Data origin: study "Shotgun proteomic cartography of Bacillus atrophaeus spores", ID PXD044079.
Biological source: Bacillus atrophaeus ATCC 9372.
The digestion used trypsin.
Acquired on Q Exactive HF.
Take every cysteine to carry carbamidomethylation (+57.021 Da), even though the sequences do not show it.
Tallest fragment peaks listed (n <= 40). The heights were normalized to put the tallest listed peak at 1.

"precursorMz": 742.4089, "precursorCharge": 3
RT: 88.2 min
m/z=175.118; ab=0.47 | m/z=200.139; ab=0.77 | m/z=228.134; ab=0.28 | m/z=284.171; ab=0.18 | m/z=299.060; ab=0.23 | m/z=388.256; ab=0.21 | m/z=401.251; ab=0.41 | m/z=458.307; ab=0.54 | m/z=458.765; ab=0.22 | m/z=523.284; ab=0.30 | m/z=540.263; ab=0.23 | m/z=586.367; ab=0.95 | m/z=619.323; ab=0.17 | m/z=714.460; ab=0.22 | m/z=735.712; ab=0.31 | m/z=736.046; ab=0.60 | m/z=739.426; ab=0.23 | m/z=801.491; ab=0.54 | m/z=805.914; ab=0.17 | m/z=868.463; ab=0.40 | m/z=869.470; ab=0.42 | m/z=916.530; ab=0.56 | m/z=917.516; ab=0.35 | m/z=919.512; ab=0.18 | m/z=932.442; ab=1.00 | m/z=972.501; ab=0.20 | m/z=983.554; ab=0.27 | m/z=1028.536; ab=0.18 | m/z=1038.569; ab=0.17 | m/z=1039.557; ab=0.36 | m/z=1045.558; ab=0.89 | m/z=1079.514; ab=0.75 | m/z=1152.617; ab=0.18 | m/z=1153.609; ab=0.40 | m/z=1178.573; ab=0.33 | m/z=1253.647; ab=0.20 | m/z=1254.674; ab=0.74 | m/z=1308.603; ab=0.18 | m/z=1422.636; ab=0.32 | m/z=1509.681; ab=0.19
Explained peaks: 200.14 = y2-18; 388.26 = y4; 1038.57 = y18-18^2
Ranking:
* MEKEQVLQNQHFLVLGLAK 60%
Probable second peptide in the scan: EGFVRDVEFVEDSKQGIIR (3+), giving 175.12 = y1; 458.31 = y4; 586.37 = y5; 714.46 = y6; 801.49 = y7; 932.44 = b8; 1045.56 = y9; 1079.51 = b9; 1509.68 = b13